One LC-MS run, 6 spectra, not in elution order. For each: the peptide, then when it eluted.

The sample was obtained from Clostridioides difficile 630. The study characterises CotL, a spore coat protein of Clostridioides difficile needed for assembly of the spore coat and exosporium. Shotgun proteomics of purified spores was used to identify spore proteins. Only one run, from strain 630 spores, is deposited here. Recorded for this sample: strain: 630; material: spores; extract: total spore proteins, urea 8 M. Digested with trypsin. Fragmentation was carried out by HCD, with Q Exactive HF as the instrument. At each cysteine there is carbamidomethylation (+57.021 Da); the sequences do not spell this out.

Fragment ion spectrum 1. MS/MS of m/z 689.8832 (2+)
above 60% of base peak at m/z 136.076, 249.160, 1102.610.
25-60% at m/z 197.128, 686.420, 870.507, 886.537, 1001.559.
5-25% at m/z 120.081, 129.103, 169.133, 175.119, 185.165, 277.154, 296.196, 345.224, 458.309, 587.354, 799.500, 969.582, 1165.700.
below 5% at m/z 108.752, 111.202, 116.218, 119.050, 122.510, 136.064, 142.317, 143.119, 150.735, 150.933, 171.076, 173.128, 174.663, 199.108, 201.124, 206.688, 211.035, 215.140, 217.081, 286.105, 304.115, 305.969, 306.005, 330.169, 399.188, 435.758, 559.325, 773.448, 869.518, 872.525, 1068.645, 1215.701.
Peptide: YLTDSLVELGLR [very high]
Annotation:
m/z 136.08: imm. Y
m/z 173.13: int(SL-CO)
m/z 175.12: y1
m/z 197.13: int(LT-H2O)
m/z 201.12: int(SL)
m/z 215.14: int(LT)
m/z 217.08: int(TD)
m/z 249.16: a2
m/z 277.15: b2
m/z 286.11: int(TDS-H2O)
m/z 304.12: int(TDS)
m/z 330.17: int(LTD)
m/z 345.22: y3
m/z 458.31: y4
m/z 587.35: y5
m/z 686.42: y6
m/z 799.50: y7
m/z 869.52: y8-NH3
m/z 886.54: y8
m/z 1001.56: y9
m/z 1102.61: y10
m/z 1215.70: y11
RT: 88.3 min

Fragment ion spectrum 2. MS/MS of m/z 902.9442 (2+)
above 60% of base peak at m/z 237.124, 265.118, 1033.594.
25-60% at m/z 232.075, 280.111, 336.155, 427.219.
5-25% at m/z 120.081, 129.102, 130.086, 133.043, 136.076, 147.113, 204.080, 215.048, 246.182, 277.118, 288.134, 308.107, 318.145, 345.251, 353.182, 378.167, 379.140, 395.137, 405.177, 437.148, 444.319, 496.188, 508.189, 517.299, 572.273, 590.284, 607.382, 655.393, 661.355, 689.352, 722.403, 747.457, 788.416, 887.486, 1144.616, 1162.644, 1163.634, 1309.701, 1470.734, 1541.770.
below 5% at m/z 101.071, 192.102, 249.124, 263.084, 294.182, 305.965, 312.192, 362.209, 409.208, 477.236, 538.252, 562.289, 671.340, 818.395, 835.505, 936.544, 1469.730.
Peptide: TYACFEPTLDYVVVK [very high]
Annotation:
m/z 120.08: imm. F
m/z 129.10: y1-H2O
m/z 130.09: y1-NH3
m/z 133.04: imm. C(cam)
m/z 136.08: imm. Y
m/z 147.11: y1
m/z 204.08: int(AC-CO)
m/z 232.08: int(AC)
m/z 237.12: a2
m/z 246.18: y2
m/z 249.12: int(FE-CO)
m/z 265.12: b2
m/z 277.12: int(FE)
m/z 280.11: int(CF-CO)
m/z 294.18: int(PTL-H2O)
m/z 308.11: int(CF)
m/z 312.19: int(PTL)
m/z 318.15: b3-H2O
m/z 336.16: b3
m/z 345.25: y3
m/z 362.21: int(YVV)
m/z 378.17: int(DYV)
m/z 395.14: int(YAC)
m/z 427.22: int(PTLD)
m/z 437.15: int(CFE)
m/z 444.32: y4
m/z 477.24: int(DYVV)
m/z 496.19: b4
m/z 508.19: int(ACFE)
m/z 517.30: y9++
m/z 590.28: int(PTLDY)
m/z 607.38: y5
m/z 689.35: int(PTLDYV)
m/z 722.40: y6
m/z 835.51: y7
m/z 936.54: y8
m/z 1033.59: y9
m/z 1144.62: y10-H2O
m/z 1162.64: y10
m/z 1309.70: y11
m/z 1469.73: y12
m/z 1470.73: y12 isotope
RT: 84.8 min

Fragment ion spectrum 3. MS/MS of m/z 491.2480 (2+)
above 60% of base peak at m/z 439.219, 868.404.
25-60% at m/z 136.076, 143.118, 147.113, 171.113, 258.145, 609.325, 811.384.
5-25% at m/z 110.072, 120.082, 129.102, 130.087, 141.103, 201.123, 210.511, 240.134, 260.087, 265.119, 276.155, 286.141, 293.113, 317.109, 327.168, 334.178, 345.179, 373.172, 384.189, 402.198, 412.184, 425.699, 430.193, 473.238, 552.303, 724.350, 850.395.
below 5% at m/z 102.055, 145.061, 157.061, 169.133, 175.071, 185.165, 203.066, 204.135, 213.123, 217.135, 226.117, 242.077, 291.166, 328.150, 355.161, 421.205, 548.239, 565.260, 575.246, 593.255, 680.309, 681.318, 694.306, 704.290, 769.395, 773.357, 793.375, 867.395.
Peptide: LGSDGIYEK [very high]
Annotation:
m/z 102.06: imm. E
m/z 129.10: y1-H2O
m/z 130.09: y1-NH3
m/z 136.08: imm. Y
m/z 143.12: a2
m/z 145.06: int(GS)
m/z 147.11: y1
m/z 171.11: b2
m/z 175.07: int(SD-CO)
m/z 203.07: int(SD)
m/z 240.13: b3-H2O
m/z 242.08: int(GSD-H2O)
m/z 258.15: b3
m/z 260.09: int(GSD)
m/z 265.12: int(YE-CO)
m/z 276.16: y2
m/z 286.14: int(DGI)
m/z 293.11: int(YE)
m/z 317.11: int(GSDG)
m/z 334.18: int(GIY)
m/z 345.18: a4
m/z 355.16: b4-H2O
m/z 373.17: b4
m/z 402.20: a5
m/z 412.18: b5-H2O
m/z 421.21: y3-H2O
m/z 425.70: y8-H2O++
m/z 430.19: b5
m/z 439.22: y3
m/z 552.30: y4
m/z 609.33: y5
m/z 724.35: y6
m/z 793.38: y7-H2O
m/z 811.38: y7
m/z 850.40: y8-H2O
m/z 868.40: y8
RT: 29.2 min

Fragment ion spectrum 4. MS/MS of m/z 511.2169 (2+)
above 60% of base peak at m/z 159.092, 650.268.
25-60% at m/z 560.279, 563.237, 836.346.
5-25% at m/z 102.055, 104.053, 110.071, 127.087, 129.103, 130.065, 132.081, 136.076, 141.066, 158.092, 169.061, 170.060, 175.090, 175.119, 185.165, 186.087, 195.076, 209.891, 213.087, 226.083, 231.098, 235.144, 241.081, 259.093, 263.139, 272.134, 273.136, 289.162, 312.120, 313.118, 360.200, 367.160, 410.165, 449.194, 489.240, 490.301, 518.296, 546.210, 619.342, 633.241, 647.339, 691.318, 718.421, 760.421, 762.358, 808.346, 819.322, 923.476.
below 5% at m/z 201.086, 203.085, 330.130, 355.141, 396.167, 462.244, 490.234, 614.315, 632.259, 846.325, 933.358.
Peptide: ANWSNCNR [very high]
Annotation:
m/z 158.09: a2
m/z 159.09: imm. W
m/z 169.06: b2-NH3
m/z 175.12: y1
m/z 186.09: b2
m/z 272.13: y2-NH3
m/z 289.16: y2
m/z 355.14: b3-NH3
m/z 410.17: y6-NH3++
m/z 449.19: y3
m/z 546.21: y4-NH3
m/z 563.24: y4
m/z 632.26: y5-H2O
m/z 633.24: y5-NH3
m/z 650.27: y5
m/z 819.32: y6-NH3
m/z 836.35: y6
m/z 933.36: y7-NH3
RT: 16.9 min

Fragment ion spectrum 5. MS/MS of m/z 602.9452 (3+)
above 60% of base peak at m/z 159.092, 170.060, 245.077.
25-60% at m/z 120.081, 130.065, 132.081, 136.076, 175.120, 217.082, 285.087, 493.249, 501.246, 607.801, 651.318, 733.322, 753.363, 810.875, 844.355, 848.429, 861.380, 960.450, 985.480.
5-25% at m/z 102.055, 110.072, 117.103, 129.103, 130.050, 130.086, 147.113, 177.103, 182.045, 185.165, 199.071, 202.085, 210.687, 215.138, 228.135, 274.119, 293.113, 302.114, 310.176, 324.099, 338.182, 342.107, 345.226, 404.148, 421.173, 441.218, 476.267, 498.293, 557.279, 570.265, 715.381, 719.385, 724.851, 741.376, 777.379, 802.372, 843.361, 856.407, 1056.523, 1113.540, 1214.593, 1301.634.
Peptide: WDGFSTGAHEDKMGIR [very high]
Annotation:
m/z 102.06: imm. E
m/z 110.07: imm. H
m/z 120.08: imm. F
m/z 159.09: imm. W
m/z 175.12: y1
m/z 217.08: int(ED-CO)
m/z 245.08: int(ED)
m/z 274.12: a2
m/z 302.11: b2
m/z 345.23: y3
m/z 476.27: y4
m/z 493.25: y8++
m/z 557.28: y10++
m/z 607.80: y11++
m/z 651.32: y12++
m/z 719.39: y6
m/z 724.85: y13++
m/z 753.36: y14++
m/z 802.37: y15-NH3++
m/z 810.88: y15++
m/z 848.43: y7
m/z 985.48: y8
m/z 1056.52: y9
m/z 1113.54: y10
m/z 1214.59: y11
m/z 1301.63: y12
RT: 44.5 min

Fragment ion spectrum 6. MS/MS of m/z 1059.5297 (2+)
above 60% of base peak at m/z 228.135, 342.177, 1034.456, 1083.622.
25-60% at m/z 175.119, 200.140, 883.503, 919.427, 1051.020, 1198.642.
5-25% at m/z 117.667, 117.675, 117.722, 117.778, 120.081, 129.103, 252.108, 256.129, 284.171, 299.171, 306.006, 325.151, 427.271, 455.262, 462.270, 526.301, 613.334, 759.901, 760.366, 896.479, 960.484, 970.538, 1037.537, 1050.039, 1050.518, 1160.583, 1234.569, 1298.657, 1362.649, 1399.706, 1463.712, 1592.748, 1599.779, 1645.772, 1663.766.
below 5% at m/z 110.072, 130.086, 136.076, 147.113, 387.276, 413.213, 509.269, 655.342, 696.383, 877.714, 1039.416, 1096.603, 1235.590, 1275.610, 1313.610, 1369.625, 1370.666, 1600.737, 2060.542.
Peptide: NLNIAETSDTVSIM[Oxidation]TVEHK [high]
Annotation:
m/z 110.07: imm. H
m/z 129.10: y1-H2O
m/z 130.09: y1-NH3
m/z 147.11: y1
m/z 200.14: a2
m/z 228.14: b2
m/z 284.17: y2
m/z 299.17: int(NIA)
m/z 325.15: b3-NH3
m/z 342.18: b3
m/z 413.21: y3
m/z 455.26: b4
m/z 509.27: b5-NH3
m/z 526.30: b5
m/z 613.33: y5
m/z 655.34: b6
m/z 760.37: y6
m/z 896.48: y8-CH4SO
m/z 960.48: y8
m/z 1050.52: prec-H2O++
m/z 1051.02: prec-NH3++
m/z 1096.60: y10-CH4SO
m/z 1160.58: y10
m/z 1275.61: y11
m/z 1298.66: y12-CH4SO
m/z 1362.65: y12
m/z 1399.71: y13-CH4SO
m/z 1463.71: y13
m/z 1592.75: y14
m/z 1599.78: y15-CH4SO
m/z 1645.77: y15-H2O
m/z 1663.77: y15
RT: 59.0 min